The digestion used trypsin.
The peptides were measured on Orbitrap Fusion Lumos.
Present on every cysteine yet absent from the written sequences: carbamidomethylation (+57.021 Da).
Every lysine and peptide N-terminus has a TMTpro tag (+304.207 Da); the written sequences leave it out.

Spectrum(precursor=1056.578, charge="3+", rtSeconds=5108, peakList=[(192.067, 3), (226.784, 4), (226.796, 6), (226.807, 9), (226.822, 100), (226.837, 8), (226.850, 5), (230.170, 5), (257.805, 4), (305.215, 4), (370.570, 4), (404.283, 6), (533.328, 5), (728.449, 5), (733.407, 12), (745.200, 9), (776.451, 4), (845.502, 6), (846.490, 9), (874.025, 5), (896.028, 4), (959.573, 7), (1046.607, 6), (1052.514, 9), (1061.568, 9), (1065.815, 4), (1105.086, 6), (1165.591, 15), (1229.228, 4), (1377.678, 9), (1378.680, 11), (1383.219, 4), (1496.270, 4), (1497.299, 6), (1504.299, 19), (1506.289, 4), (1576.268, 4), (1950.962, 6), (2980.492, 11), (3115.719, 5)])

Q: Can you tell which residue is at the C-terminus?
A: Arginine, written R.

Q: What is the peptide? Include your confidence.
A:
1. VEAEIISPNKTPDLPNFAETFAR | very strong

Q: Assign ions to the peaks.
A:
305.215 whole tag
404.283 b1+
533.328 b2+
733.407 b4+
845.502 b10++
846.490 b5+
896.028 b11++
959.573 b6+
1046.607 b7+
1052.514 y9+
1061.568 y16++
1105.086 y17++
1165.591 y10+
1377.678 y12+
1378.680 y12+ 13C
1497.299 b22++

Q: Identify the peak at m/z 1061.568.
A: m/z 1061.568 corresponds to y16++, i.e. the last 16 residues (PNKTPDLPNFAETFAR), charge 2+.

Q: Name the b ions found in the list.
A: b1, b2, b4, b5, b6, b7, b10, b11 and b22.